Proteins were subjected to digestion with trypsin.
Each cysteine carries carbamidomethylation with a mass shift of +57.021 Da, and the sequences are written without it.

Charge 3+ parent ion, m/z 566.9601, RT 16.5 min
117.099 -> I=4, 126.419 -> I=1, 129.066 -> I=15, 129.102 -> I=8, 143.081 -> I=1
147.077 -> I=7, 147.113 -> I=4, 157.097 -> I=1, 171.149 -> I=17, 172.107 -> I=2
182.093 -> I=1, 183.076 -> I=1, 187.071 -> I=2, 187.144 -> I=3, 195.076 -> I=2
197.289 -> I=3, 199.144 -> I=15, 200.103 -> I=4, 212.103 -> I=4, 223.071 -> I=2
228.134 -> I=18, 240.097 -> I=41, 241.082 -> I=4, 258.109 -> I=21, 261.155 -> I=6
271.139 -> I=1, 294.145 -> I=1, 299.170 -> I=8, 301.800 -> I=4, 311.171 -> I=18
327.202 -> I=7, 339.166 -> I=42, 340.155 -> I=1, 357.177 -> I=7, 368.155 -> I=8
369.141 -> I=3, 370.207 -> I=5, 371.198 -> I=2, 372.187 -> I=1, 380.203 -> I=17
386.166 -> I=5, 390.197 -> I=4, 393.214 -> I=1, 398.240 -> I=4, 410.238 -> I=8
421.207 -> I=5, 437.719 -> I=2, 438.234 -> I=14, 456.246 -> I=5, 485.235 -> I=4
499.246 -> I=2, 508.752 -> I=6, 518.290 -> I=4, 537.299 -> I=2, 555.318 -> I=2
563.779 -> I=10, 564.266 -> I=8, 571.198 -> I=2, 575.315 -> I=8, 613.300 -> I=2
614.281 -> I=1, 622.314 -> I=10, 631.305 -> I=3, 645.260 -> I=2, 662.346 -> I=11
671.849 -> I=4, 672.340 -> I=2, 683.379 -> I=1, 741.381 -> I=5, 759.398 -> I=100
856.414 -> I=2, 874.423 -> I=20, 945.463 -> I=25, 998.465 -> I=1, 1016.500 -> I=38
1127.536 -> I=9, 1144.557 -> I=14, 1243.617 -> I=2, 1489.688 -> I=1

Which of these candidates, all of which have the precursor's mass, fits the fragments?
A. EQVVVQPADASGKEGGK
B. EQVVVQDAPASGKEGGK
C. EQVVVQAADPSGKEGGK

Best fit: C
Compare the matched b and y ions: 17 for A, 17 for B and 22 for C.

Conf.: almost certain
Interpreted peaks:
129.102 → y1-H2O
143.081 → int. AA
147.113 → y1
171.149 → int. VV-CO
172.107 → int. QA-CO
187.071 → int. AD
199.144 → int. VV
200.103 → int. QA
228.134 → int. QV
240.097 → b2-H2O
241.082 → b2-NH3
258.109 → b2
261.155 → y3
271.139 → int. QAA
299.170 → int. VQA
327.202 → int. QVV
339.166 → b3-H2O
340.155 → b3-NH3
357.177 → b3
370.207 → int. VQAA
371.198 → y8-H2O 2+
372.187 → y4-H2O
380.203 → y8 2+
386.166 → int. QAAD
390.197 → y4
398.240 → int. VVQA
437.719 → y9 2+
438.234 → b4-H2O
456.246 → b4
508.752 → y11 2+
518.290 → y5
537.299 → b5-H2O
555.318 → b5
563.779 → y12-H2O 2+
564.266 → y12-NH3 2+
575.315 → y6
622.314 → y13 2+
662.346 → y7
671.849 → y14 2+
683.379 → b6
741.381 → y8-H2O
759.398 → y8
856.414 → y9-H2O
874.423 → y9
945.463 → y10
1016.500 → y11
1127.536 → y12-NH3
1144.557 → y12
1243.617 → y13